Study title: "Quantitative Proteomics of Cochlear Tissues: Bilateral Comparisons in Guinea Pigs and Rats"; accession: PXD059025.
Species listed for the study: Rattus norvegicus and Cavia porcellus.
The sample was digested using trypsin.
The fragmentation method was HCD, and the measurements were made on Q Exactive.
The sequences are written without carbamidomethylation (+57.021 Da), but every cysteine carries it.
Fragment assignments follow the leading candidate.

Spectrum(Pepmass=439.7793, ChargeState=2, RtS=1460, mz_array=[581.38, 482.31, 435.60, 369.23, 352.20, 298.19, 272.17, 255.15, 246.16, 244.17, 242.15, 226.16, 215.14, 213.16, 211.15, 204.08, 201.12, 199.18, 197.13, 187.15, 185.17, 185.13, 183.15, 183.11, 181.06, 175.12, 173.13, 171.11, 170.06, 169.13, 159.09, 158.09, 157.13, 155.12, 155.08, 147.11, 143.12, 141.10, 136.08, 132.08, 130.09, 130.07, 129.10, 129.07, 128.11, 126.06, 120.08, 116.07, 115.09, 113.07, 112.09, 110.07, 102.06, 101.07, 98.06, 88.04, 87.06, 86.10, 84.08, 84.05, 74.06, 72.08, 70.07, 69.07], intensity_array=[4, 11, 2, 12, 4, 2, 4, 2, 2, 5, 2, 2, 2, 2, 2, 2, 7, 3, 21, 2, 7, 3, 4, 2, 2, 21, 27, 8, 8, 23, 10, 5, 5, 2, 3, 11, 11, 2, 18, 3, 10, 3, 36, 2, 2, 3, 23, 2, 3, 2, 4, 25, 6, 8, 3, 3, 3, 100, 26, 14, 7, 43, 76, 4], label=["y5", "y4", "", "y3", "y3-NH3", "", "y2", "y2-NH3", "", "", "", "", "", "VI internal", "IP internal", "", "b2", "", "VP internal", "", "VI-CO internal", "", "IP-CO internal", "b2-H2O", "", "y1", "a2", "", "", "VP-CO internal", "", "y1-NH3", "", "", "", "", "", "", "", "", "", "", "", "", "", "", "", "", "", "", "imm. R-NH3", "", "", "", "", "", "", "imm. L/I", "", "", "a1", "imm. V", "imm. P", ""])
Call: TVPVIPPR
Confidence in the match: near certain
Modifications: none
Molecular formula: C41H71N11O10
Mass error: +6.3 ppm
Cleavages seen: 6 of 7
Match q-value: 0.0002
Taxon: Cavia porcellus
Observed mass: 877.544 Da
Order taken from the database: T1-V2